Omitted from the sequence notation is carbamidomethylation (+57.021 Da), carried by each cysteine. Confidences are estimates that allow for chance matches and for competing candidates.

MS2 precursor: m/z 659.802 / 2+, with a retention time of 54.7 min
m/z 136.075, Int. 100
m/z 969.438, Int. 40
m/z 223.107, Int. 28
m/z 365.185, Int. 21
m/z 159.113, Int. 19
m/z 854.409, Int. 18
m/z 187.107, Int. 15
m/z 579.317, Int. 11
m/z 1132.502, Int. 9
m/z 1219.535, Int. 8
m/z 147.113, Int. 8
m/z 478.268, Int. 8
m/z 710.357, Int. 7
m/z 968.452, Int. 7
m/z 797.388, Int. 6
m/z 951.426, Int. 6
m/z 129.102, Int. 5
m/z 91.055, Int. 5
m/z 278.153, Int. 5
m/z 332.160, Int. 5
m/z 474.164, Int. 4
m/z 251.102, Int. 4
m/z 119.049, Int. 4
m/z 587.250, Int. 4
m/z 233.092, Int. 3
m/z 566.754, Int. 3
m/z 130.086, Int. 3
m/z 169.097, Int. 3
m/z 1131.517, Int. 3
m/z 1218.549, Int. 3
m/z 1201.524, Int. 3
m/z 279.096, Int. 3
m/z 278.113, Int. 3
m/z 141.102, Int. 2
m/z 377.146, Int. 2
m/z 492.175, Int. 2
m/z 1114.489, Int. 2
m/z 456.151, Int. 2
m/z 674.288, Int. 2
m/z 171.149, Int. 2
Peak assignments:
ion	m/z
y1	147.113
y2	278.153
y3	365.185
y4	478.268
y5	579.317
y6	710.357
y7	797.388
y8	854.409
y9	969.438
y10	1132.502
y10^2+	566.754
y11	1219.535
b2	187.107
y1-H2O	129.102
y1-NH3	130.086
y9-H2O	951.426
y10-H2O	1114.489
y11-H2O	1201.524
b2-H2O	169.097
b3-H2O	332.160
a2	159.113
int SY-CO	223.107
int SY-H2O	233.092
int SY	251.102
int YN[Deamidated]	279.096
int GSMT	377.146
Y immonium	136.075
Possible sequences: {"VSYN[Deamidated]GSMTISMK": 0.99}
Chemical formula: C55H91N13O20S2
Theoretical neutral mass: 1317.5945 Da
Bond coverage: 11 of 11
Taxon: Segatella baroniae
Residues the ladder does not order: none

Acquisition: Sampled organism(s): Segatella baroniae B14. The sample: strain: B14; material: cells; medium: M2-B. Digestion protease: trypsin. The mass spectrometer used was Q Exactive HF, with HCD as the fragmentation method.